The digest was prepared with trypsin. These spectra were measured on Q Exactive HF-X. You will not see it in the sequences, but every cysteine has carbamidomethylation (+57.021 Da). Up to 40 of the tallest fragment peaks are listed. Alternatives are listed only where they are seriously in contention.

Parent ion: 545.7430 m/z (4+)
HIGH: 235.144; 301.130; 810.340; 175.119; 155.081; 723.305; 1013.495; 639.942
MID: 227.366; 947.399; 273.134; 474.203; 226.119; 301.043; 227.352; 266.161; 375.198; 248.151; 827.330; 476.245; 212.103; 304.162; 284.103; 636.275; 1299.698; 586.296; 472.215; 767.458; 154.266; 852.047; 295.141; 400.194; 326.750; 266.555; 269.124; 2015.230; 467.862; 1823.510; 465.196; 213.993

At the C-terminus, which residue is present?
Residue: arginine (R).

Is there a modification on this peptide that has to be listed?
No modifications to list.

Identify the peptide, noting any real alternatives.
VYHKEESSCIHSSCTAER, probability 99%

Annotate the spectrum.
175.119 y1 | 304.162 y2 | 375.198 y3 | 476.245 y4 | 636.275 y5 | 723.305 y6 | 810.340 y7 | 947.399 y8 | 474.203 y8^2 | 639.942 y16^3 | 400.194 b3 | 465.196 y8-18^2 | 472.215 b8-17^2 | 235.144 a2 | 266.161 int HK | 273.134 int YH-28 | 301.130 int YH

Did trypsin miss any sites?
Yes, 1; the enzyme did not cut after K4.

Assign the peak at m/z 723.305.
The peak at m/z 723.305 comes from y6, that is, the last 6 residues (SCTAER), charge 1+.